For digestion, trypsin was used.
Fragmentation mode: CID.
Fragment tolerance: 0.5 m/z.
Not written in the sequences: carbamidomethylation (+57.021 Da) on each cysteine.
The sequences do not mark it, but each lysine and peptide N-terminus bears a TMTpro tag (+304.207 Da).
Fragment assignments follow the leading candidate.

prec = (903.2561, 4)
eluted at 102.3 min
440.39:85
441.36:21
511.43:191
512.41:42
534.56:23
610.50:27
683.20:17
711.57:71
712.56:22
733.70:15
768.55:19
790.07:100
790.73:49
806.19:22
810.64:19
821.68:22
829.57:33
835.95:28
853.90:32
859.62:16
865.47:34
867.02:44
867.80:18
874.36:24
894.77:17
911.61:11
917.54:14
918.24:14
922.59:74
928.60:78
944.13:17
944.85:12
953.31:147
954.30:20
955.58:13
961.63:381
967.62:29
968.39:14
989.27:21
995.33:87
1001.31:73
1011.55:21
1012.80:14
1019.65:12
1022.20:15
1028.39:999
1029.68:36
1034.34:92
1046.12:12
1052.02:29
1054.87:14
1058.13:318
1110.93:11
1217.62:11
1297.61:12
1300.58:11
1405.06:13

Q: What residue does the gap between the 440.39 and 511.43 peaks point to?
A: The distance between the peaks is 71.04, which fits the residue mass of alanine (A), 71.04.

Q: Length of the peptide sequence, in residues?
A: 31 residues in total.

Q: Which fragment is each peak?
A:
440.39 → y4
511.43 → y5 +A
610.50 → y6 +V
711.57 → y7 +T
853.90 → y17^2+
534.56 → b5^2+
790.07 → b10^2+
874.36 → b12^2+ +PA
953.31 → b14^2+ +SA
441.36 → y4 isotope
512.41 → y5 isotope
712.56 → y7 isotope

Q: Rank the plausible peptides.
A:
1. GSEGKPSLTLPASAPGPEEALTTVTVAPAPR: 99%

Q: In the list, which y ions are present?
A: y4, y5, y6, y7 and y17.

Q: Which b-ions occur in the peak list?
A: b5, b10, b12 and b14.

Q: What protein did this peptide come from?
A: Protein PRRC2A (PRRC2A, P48634), residues 1270 to 1300.

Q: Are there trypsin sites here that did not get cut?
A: No, none.